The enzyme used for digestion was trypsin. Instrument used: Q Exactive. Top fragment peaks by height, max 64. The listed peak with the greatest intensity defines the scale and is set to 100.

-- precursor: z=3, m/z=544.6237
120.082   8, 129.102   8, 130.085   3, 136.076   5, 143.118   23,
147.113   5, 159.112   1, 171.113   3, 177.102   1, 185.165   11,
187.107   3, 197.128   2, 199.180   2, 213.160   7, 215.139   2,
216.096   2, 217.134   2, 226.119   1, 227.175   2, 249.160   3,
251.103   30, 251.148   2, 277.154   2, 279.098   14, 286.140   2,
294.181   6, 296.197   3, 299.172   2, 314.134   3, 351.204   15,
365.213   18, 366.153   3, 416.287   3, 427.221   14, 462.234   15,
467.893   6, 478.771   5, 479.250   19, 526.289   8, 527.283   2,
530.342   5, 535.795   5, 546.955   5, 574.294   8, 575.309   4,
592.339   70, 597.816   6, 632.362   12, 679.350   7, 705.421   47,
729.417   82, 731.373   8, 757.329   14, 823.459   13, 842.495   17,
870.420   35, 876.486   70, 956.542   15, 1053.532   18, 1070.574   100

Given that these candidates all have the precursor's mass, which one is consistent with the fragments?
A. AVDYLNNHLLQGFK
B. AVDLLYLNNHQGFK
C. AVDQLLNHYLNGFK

It is A, AVDYLNNHLLQGFK.

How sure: 99%
Peak identities:
F immonium 120.082
y1-H2O 129.102
y1-NH3 130.085
Y immonium 136.076
a2 143.118
y1 147.113
b2 171.113
internal LL-CO 199.180
internal LL 227.175
internal DY-CO 251.103
internal HL 251.148
y2-NH3 277.154
internal DY 279.098
b3 286.140
y2 294.181
internal LQG 299.172
y3 351.204
internal NNH 366.153
y4-NH3 462.234
y8^2+ 478.771
y9-NH3^2+ 527.283
y9^2+ 535.795
y5-NH3 575.309
y5 592.339
y6 705.421
y12^2+ 731.373
y7 842.495
y8 956.542
y9-NH3 1053.532
y9 1070.574